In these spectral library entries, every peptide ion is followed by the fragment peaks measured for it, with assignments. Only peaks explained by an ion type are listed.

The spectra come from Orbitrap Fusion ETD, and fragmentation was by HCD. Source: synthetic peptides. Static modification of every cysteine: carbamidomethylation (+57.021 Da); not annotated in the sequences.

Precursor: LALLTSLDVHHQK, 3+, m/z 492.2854
110.071|5 = Imm-H,
129.102|6 = y1-H2O,
130.087|4 = y1-NH3,
147.113|8 = y1,
157.133|75 = a2,
161.092|4 = internal TS-CO,
173.128|5 = internal SL-CO,
185.128|81 = b2,
187.144|6 = internal LT-CO,
189.087|6 = internal TS,
197.129|3 = internal LT-H2O,
199.180|38 = internal LL-CO,
201.123|3 = internal SL,
215.139|9 = internal LT,
227.175|21 = internal LL,
257.161|4 = y2-H2O,
258.144|9 = y2-NH3,
266.125|4 = internal HQ,
275.124|3 = internal HH,
275.172|9 = y2,
298.212|27 = b3,
316.149|3 = internal SLD,
324.682|5 = y5(2+),
328.223|5 = internal LLT,
382.197|3 = y6(2+),
399.261|3 = internal ALLT,
412.230|28 = y3,
417.200|6 = internal TSLD,
438.738|13 = y7(2+),
473.249|5 = y8-H2O(2+),
482.254|33 = y8(2+),
523.771|14 = y9-H2O(2+),
532.778|100 = y9(2+),
549.288|24 = y4,
580.314|14 = y10-H2O(2+),
589.319|58 = y10(2+),
636.855|13 = y11-H2O(2+),
645.861|50 = y11(2+),
648.357|20 = y5,
672.375|7 = y12-H2O(2+),
681.381|27 = y12(2+),
763.385|30 = y6,
876.470|16 = y7,
963.500|28 = y8,
1046.534|3 = y9-H2O,
1064.548|32 = y9,
1177.631|4 = y10
Conf.: 99%

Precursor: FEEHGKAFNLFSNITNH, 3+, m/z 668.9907
110.071|45 = Imm-H,
120.081|100 = Imm-F,
156.077|54 = y1,
200.139|19 = internal KA,
228.134|9 = internal NL,
235.107|8 = internal FS,
249.123|30 = a2,
252.108|5 = y2-H2O,
253.094|10 = y2-NH3,
267.110|8 = internal EH,
270.120|34 = y2,
277.118|26 = b2,
315.166|5 = internal SNI,
371.165|41 = y3,
484.252|12 = y4,
515.227|8 = a4,
522.237|19 = b9-NH3(2+),
530.747|12 = b9(2+),
543.224|11 = b4,
578.776|16 = b10-NH3(2+),
581.273|12 = y5-NH3,
587.290|18 = b10(2+),
598.290|20 = y5,
652.315|15 = b11-NH3(2+),
660.830|13 = b11(2+),
663.320|21 = precursor-NH3(3+),
667.323|5 = y6-H2O,
685.324|72 = y6,
761.361|10 = b13(2+),
799.379|9 = b7,
800.404|11 = y14(2+),
814.386|9 = y7-H2O,
815.372|11 = y7-NH3,
832.396|59 = y7,
856.429|5 = y15-NH3(2+),
945.475|11 = y8,
946.456|22 = b8,
1043.470|11 = b9-NH3,
1060.488|10 = b9
Conf.: 99%

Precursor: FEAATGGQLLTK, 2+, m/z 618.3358
102.055|8 = Imm-E,
120.081|88 = Imm-F,
129.102|39 = y1-H2O,
130.086|10 = y1-NH3,
147.113|31 = y1,
159.076|8 = internal TG,
197.128|9 = internal LT-H2O,
215.139|9 = internal LT,
248.161|10 = y2,
249.123|76 = a2,
277.118|82 = b2,
348.156|38 = b3,
716.435|39 = y7,
817.476|62 = y8,
888.513|40 = y9,
959.552|100 = y10
Conf.: 99%